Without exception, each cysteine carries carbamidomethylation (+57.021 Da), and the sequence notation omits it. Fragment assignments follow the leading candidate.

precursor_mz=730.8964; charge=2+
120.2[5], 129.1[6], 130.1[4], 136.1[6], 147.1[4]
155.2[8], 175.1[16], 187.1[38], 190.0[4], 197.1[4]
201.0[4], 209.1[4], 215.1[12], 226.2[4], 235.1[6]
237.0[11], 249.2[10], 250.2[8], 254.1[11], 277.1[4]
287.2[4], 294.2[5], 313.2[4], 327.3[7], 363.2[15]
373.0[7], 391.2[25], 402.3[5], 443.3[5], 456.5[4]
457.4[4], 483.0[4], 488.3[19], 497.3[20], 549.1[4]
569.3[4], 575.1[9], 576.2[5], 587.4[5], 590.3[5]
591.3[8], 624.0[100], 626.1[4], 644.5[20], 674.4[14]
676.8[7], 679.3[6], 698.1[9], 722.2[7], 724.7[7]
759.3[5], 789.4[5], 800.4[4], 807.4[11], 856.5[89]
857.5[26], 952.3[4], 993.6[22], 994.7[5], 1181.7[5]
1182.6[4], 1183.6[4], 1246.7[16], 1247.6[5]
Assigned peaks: 175.1 y1 +R, 402.3 y3 +LN, 644.5 y5 +IE, 759.3 y6 +D, 856.5 y7 +P, 993.6 y8 +H, 497.3 y8++, 1246.7 y11 +PGV, 624.0 y11++, 215.1 b2 +IT, 488.3 y8-H2O++, 197.1 b2-H2O, 294.2 b3-H2O, 587.4 b6-H2O, 187.1 a2, 674.4 y12++ or a7, 857.5 y7 13C, 994.7 y8 13C, 1247.6 y11 13C
ID: ITPGVHPDIELNR (very strong)
Molecular formula: C64H105N19O20
Calculated mass: 1459.7783 Da
Mass error: -0.1 ppm
Matched intensity: 59%
Source protein: Maltokinase (mak, A0R6D9)
Location: 150-162
Precursor neutral mass: 1459.778 Da

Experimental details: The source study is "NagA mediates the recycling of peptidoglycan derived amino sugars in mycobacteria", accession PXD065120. Species sampled: Mycolicibacterium smegmatis. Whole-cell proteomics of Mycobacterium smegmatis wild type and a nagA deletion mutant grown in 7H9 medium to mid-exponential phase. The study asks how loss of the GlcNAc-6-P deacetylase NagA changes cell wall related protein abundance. The sample: material: whole cells; medium: Middlebrook 7H9; time: mid-exponential phase (OD600 0.8); genotype: nagA deletion mutant. Peptides were generated by digestion with trypsin. Mass spectrometer: Orbitrap Fusion. Fragments were measured at unit resolution, so match them within 0.5 m/z.